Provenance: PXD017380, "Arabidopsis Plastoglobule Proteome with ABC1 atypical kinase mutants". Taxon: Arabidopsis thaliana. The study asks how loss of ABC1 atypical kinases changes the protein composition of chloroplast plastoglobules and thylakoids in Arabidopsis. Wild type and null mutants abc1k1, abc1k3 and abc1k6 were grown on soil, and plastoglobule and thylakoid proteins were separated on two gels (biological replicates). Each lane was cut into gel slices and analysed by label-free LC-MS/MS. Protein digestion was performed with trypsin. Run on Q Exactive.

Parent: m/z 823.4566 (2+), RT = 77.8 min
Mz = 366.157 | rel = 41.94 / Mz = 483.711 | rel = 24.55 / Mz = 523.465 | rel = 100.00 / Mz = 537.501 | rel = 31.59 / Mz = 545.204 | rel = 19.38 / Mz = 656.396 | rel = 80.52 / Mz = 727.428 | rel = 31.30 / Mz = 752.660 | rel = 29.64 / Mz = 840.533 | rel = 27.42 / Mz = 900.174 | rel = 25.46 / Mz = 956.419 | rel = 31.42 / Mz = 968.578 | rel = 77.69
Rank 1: FAM[Oxidation]LGAAGAIAPEILGK
Assignment confidence: very likely, 90%
Could also be: none
Mods: oxidation on M3; Chemical formula: C75H124N18O21S; Calculated monoisotopic mass: 1644.8909 Da; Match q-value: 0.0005; Measured neutral mass: 1644.899 Da
Identified fragments: 656.396 is y6+, 727.428 is y7+, 840.533 is y8+, 968.578 is y10+